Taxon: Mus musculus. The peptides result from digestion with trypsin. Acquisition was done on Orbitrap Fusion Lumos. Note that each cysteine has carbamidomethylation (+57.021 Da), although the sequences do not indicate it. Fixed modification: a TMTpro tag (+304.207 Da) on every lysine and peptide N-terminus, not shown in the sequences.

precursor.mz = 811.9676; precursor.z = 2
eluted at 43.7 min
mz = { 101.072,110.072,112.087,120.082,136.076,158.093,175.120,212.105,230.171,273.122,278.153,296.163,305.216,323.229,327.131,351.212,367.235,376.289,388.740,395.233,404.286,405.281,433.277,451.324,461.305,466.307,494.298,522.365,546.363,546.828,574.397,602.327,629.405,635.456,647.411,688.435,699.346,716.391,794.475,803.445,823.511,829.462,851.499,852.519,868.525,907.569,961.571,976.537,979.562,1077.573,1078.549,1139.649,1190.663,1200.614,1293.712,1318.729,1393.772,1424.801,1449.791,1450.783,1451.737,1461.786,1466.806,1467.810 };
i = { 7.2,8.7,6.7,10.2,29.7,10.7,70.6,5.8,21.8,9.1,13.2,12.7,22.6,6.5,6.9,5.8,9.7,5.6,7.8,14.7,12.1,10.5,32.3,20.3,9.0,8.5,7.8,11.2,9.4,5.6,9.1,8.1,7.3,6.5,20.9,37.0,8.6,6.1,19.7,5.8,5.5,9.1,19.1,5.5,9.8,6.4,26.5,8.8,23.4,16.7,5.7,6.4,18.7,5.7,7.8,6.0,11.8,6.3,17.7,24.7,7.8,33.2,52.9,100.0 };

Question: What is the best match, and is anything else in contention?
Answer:
1) QITFLNAQIDR - 99%

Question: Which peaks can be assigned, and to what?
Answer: immonium Q = 101.072; immonium R-NH3 = 112.087; immonium F = 120.082; y1-NH3 = 158.093; y1 = 175.120; y2-NH3 = 273.122; cleaved tag = 305.216; a1 = 405.281; b1 = 433.277; b2 = 546.363; y5 = 602.327; b3-H2O = 629.405; b3 = 647.411; y6-NH3 = 699.346; b4 = 794.475; p-NH3++ = 803.445; y7 = 829.462; b5 = 907.569; y8 = 976.537; y9 = 1077.573; y10 = 1190.663

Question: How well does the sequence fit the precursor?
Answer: Since the calculated m/z is 811.9629, the error works out to +5.8 ppm.

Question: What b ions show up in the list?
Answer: b1, b2, b3, b4 and b5.

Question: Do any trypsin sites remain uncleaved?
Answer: It has none.

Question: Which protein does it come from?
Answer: Regulator of G-protein signaling 6 (Rgs6, Q9Z2H2), residues 264 to 274.